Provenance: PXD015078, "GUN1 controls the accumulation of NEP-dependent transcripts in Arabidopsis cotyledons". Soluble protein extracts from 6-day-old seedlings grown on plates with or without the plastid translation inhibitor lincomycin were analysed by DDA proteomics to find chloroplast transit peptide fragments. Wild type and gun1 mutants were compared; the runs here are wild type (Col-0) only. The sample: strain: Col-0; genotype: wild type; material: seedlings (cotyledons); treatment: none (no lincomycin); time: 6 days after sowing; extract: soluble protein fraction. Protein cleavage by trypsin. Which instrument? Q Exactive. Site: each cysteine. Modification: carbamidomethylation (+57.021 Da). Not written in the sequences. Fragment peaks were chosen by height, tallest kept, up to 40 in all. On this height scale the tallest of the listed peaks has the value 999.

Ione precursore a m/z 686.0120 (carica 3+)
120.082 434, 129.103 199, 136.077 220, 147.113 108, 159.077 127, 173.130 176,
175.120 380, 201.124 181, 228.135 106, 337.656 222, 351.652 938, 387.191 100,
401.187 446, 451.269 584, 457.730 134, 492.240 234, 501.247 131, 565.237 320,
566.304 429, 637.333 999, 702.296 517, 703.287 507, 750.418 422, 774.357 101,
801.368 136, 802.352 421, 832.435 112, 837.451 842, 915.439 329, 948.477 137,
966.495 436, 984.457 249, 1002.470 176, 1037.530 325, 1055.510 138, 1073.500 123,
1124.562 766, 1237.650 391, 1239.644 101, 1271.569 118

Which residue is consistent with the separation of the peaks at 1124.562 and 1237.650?
Gap 113.088: leucine or isoleucine (L/I), residue mass 113.084.

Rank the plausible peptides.
QPNDGAHVLSAESLADLYR
Certainty: 99%
Other possibilities: none

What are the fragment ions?
mz,ion
175.120,y1 +R
451.269,y3 +LY
637.333,y5 +AD
750.418,y6 +L
837.451,y7 +S
966.495,y8 +E
1037.530,y9 +A
1124.562,y10 +S
1237.650,y11 +L
948.477,y8-H2O
565.237,b6-H2O
702.296,b7-H2O
703.287,b7-NH3
351.652,b7-H2O^2
801.368,b8-H2O
802.352,b8-NH3
401.187,b8-H2O^2
915.439,b9-NH3
457.730,b9-H2O^2
1002.470,b10-NH3
501.247,b10-H2O^2
1073.500,b11-NH3
159.077,int. SA
173.130,int. LS-CO
201.124,int. LS
387.191,int. SLAD
136.077,imm. Y

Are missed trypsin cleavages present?
None.

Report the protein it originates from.
Enolase 1, chloroplastic (ENO1, Q9C9C4), residues 310 to 328; the same sequence is also encoded elsewhere (other genes: 1).

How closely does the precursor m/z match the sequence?
The mass error is +5.8 ppm, as the calculated m/z is 686.0080.